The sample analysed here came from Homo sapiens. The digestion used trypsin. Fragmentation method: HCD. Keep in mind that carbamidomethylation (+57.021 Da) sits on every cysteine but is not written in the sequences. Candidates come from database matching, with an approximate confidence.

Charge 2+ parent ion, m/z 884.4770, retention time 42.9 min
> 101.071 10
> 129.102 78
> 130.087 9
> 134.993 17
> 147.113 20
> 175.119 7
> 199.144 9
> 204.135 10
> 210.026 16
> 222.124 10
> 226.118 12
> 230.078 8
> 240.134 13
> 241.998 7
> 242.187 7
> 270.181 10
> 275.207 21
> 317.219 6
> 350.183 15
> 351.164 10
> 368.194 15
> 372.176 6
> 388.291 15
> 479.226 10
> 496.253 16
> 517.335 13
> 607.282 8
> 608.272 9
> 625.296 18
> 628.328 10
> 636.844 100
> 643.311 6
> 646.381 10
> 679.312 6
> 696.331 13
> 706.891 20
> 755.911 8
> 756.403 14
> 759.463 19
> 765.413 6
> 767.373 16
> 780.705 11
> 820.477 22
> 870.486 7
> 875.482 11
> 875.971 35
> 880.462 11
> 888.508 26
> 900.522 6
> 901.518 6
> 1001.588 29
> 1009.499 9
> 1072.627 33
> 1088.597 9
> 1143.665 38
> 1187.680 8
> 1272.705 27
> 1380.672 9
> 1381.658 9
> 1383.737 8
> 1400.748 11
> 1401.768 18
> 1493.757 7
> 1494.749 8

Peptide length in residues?
Peptide length = 15 residues.

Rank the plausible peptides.
1. [Gln->pyro-Glu]-QKQQEAALELEELKK, probability 99%

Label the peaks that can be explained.
101.071 (imm(Q)); 129.102 (y1-H2O); 130.087 (y1-NH3); 147.113 (y1); 222.124 (b2-H2O); 240.134 (b2); 242.187 (int(LK)); 275.207 (y2); 350.183 (b3-H2O); 351.164 (b3-NH3); 368.194 (b3); 372.176 (int(ELE)); 388.291 (y3); 479.226 (b4-NH3); 496.253 (b4); 517.335 (y4); 607.282 (b5-H2O); 608.272 (b5-NH3); 625.296 (b5); 646.381 (y5); 679.312 (b6-NH3); 696.331 (b6); 755.911 (y13-H2O^2); 756.403 (y13-NH3^2); 759.463 (y6); 767.373 (b7); 870.486 (y7-H2O); 875.482 (precursor-H2O^2); 875.971 (precursor-NH3^2); 880.462 (b8); 888.508 (y7); 1001.588 (y8); 1009.499 (b9); 1072.627 (y9); 1143.665 (y10); 1272.705 (y11); 1380.672 (b12); 1383.737 (y12-NH3); 1400.748 (y12); 1493.757 (b13); 1494.749 (b13 M+1)

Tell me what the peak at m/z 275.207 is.
At m/z 275.207 the ion is y2, which denotes the last 2 residues (KK), charge 1+.

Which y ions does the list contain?
y1, y2, y3, y4, y5, y6, y7, y8, y9, y10, y11 and y12.

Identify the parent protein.
Caldesmon (CALD1, Q05682), residues 556 to 570.

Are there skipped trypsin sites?
The sequence shows 2: after K2 and K14.